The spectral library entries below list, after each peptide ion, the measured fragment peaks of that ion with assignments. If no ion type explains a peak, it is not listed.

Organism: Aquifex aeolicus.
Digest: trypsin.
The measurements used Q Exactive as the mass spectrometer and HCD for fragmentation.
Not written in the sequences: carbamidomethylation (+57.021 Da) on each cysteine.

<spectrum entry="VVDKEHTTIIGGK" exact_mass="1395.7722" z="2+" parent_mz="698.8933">
<mz>171.149 204.134 244.129 261.155 374.241 455.734 542.312 571.317 599.829 649.357 689.893 826.479 955.514 1136.630 1198.631</mz>
<intensity>475 366 385 999 543 279 476 374 616 248 451 509 338 357 393</intensity>
<label>"a2" "y2" "y3-NH3" "y3" "y4" "b8^2" "y10^2" "b5" "y11^2" "y12^2" "precursor-H2O^2" "y8" "y9" "b10" "y11"</label>
</spectrum>
Conf.: confident